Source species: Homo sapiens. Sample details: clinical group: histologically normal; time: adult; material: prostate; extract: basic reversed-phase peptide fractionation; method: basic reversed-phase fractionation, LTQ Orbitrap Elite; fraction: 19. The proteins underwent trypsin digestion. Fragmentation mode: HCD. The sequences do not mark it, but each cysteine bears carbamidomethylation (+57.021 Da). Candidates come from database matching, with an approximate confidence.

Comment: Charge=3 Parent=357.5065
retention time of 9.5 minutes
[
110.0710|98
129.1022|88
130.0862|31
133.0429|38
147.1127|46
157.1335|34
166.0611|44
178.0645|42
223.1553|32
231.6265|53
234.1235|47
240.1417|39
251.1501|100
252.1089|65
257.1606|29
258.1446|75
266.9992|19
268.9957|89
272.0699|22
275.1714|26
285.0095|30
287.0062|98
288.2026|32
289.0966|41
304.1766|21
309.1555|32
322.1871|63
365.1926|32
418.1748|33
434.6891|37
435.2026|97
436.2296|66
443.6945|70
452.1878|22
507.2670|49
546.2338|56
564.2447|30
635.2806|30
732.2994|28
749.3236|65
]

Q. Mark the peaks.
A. y1 +K at 147.1127; y2 +Q at 275.1714; y3 +C at 435.2026; y4 +E at 564.2447; y5 +A at 635.2806; y6 +N at 749.3236; y7 2+ +H at 443.6945; b3 +ALH at 322.1871; b4 +N at 436.2296; b5 +A at 507.2670; y1-H2O at 129.1022; y1-NH3 at 130.0862; y2-H2O at 257.1606; y2-NH3 at 258.1446; y3-NH3 at 418.1748; y4-H2O at 546.2338; y6-NH3 at 732.2994; y7-H2O 2+ at 434.6891; b3-H2O at 304.1766; a2 at 157.1335; internal-LH-CO at 223.1553; internal-LH at 251.1501; internal-HN at 252.1089; internal-CQ at 289.0966; internal-LHN at 365.1926; internal-HNAE at 452.1878; imm H at 110.0710; imm C(cam) at 133.0429

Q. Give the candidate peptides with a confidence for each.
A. ALHNAECQK
Chance of being right: 0.99

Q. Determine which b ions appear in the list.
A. b3, b4 and b5.

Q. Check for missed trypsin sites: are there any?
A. There are none.